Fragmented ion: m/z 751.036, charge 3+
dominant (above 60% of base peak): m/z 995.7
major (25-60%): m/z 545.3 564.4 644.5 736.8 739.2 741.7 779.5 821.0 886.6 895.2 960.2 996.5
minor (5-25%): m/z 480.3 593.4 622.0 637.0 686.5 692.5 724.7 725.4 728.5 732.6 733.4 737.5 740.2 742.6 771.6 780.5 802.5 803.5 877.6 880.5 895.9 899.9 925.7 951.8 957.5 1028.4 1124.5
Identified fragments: 480.3 [y4] | 593.4 [y5 +I] | 692.5 [y6 +V] | 779.5 [y7 +S] | 880.5 [y8 +T] | 1124.5 [y10 +DE] | 725.4 [y13²⁺ +PEV] | 802.5 [b6] | 1028.4 [b8 +PE] | 564.4 [b9²⁺ +V] | 622.0 [b10²⁺ +D] | 686.5 [b11²⁺ +E] | 736.8 [b12²⁺ +T] | 886.6 [b15²⁺ +SVI] | 960.2 [b16²⁺ +F] | 771.6 [b13-H2O²⁺] | 821.0 [b14-H2O²⁺] | 877.6 [b15-H2O²⁺]
Interpretation: LLHTYC(pam)PEVDETSVIFGEK, 0.70

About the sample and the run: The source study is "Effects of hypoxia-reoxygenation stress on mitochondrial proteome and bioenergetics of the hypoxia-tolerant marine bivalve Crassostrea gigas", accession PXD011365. The origin of the sample is Magallana gigas. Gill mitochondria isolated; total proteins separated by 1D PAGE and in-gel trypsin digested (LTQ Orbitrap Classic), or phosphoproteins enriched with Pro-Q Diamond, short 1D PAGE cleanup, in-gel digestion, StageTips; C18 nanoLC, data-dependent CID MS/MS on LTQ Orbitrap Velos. Sample conditions: material: gill mitochondria; extract: phosphoprotein-enriched mitochondrial proteins. The enzyme used for digestion was trypsin. These are CID spectra. Fragment tolerance: 0.5 m/z.